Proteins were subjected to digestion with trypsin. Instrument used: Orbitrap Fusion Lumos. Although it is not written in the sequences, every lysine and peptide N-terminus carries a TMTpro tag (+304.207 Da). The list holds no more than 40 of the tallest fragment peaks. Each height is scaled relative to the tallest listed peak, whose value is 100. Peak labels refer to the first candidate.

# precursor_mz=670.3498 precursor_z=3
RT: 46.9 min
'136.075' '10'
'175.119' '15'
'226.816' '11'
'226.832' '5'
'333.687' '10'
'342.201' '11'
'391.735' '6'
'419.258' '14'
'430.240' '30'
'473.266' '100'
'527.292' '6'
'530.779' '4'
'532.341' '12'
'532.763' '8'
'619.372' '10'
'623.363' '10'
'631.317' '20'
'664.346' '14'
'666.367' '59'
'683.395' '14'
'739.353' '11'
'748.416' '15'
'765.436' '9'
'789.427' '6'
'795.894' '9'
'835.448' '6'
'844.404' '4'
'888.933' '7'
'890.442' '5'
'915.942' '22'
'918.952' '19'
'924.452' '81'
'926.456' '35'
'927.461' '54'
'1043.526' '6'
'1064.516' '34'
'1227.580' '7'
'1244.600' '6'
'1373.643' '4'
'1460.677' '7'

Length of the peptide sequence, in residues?
15 residues in total.

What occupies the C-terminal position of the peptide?
Arginine, i.e. R.

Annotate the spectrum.
175.119 y1, 430.240 y4, 683.395 y6, 342.201 y6++, 391.735 y7++, 473.266 y8++, 530.779 y9++, 631.317 y11++, 739.353 y13++, 795.894 y14++, 419.258 b1, 532.341 b2, 619.372 b3, 748.416 b4, 835.448 b5, 1064.516 b7, 1227.580 b8, 666.367 y6-NH3, 333.687 y6-NH3++, 765.436 y7-NH3, 1043.526 y9-NH3, 1244.600 y11-NH3, 1373.643 y12-NH3, 1460.677 y13-NH3, 664.346 precursor-H2O+++, 136.075 immonium Y

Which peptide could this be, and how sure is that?
NLSESNDYVPRPASR
Probability correct: 99%
Lower-ranked matches: none

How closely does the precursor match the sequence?
Since the calculated m/z is 670.3506, the error works out to -1.1 ppm.

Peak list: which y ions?
y1, y4, y6, y7, y8, y9, y11, y13 and y14.

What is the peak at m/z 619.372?
m/z 619.372 represents b3, namely the first 3 residues (NLS), charge 1+.

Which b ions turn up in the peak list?
b1, b2, b3, b4, b5, b7 and b8.